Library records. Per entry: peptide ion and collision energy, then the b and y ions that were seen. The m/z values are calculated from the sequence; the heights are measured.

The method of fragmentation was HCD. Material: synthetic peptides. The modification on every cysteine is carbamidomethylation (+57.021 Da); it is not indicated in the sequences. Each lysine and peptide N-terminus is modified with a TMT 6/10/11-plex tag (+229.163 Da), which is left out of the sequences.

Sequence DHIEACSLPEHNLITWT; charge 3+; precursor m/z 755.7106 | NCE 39
120.066(11) <y(1)>
241.632(11) <b(2)++>
298.174(14) <b(3)++>
306.145(10) <y(2)>
345.197(42) <b(1)>
362.695(59) <b(4)++>
398.214(43) <b(5)++>
482.256(100) <b(2)>
521.745(16) <b(7)++>
578.287(4) <b(8)++>
595.340(29) <b(3)>
626.813(2) <b(9)++>
691.335(4) <b(10)++>
724.383(29) <b(4)>
759.864(10) <b(11)++>
795.420(18) <b(5)>
816.885(18) <b(12)++>
873.428(4) <b(13)++>
955.451(10) <b(6)>
1042.483(12) <b(7)>
1155.567(17) <b(8)>
1252.619(1) <b(9)>
1381.662(8) <b(10)>

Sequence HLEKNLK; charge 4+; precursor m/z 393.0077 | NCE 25
184.118(13) <b(1)++>
240.660(8) <b(2)++>
245.184(6) <y(2)++>
305.182(41) <b(3)++>
322.876(41) <b(4)+++>
360.890(57) <b(5)+++>
367.229(74) <b(1)>
376.276(100) <y(1)>
398.585(20) <b(6)+++>
480.313(21) <b(2)>
480.834(79) <y(4)++>
483.810(19) <b(4)++>
489.360(22) <y(2)>
540.832(45) <b(5)++>
545.355(25) <y(5)++>
601.897(3) <y(6)++>
603.403(22) <y(3)>
609.356(4) <b(3)>

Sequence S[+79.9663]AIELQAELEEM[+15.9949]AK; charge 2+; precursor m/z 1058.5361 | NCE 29
376.276(100) <y(1)>
397.169(47) <b(1)>
447.313(29) <y(2)>
581.290(54) <b(3)>
594.348(29) <y(3)>
710.332(43) <b(4)>
723.391(21) <y(4)>
823.416(34) <b(5)>
852.433(22) <y(5)>
951.475(45) <b(6)>
965.518(31) <y(6)>
1022.512(22) <b(7)>
1094.560(19) <y(7)>
1151.555(14) <b(8)>
1165.597(40) <y(8)>
1293.656(21) <y(9)>
1406.740(27) <y(10)>
1535.782(25) <y(11)>

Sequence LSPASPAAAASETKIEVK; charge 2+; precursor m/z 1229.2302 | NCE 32
343.254(58) <b(1)>
376.276(46) <y(1)>
430.286(99) <b(2)>
475.344(36) <y(2)>
527.339(2) <b(3)>
598.376(39) <b(4)>
604.387(28) <y(3)>
685.408(100) <b(5)>
717.471(15) <y(4)>
731.948(4) <y(9)++>
767.466(4) <y(10)++>
782.461(1) <b(6)>
802.985(6) <y(11)++>
853.498(19) <b(7)>
870.998(19) <b(14)++>
887.030(38) <y(13)++>
924.535(29) <b(8)>
927.540(26) <b(15)++>
930.546(20) <y(14)++>
966.064(2) <y(15)++>
992.062(56) <b(16)++>
995.572(28) <b(9)>
1014.591(98) <y(16)++>
1041.596(54) <b(17)++>
1058.107(87) <y(17)++>
1066.609(19) <b(10)>
1074.729(11) <y(5)>
1153.641(7) <b(11)>
1175.776(25) <y(6)>
1282.684(14) <b(12)>
1304.819(10) <y(7)>
1383.732(4) <b(13)>
1391.851(23) <y(8)>
1462.888(22) <y(9)>
1533.925(20) <y(10)>
1604.962(11) <y(11)>
1676.000(3) <y(12)>
1740.990(6) <b(14)>
1773.052(37) <y(13)>
1860.084(11) <y(14)>
1983.116(5) <b(16)>

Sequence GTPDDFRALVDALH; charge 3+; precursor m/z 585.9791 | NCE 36
156.077(100) <y(1)>
269.161(6) <y(2)>
287.192(3) <b(1)>
340.198(3) <y(3)>
388.239(10) <b(2)>
455.225(2) <y(4)>
509.761(3) <b(7)++>
521.296(10) <y(9)++>
545.280(2) <b(8)++>
554.293(2) <y(5)>
600.319(11) <b(4)>
601.822(3) <b(9)++>
651.356(2) <b(10)++>
708.870(49) <b(11)++>
715.346(37) <b(5)>
744.388(24) <b(12)++>
800.930(10) <b(13)++>
1416.732(3) <b(11)>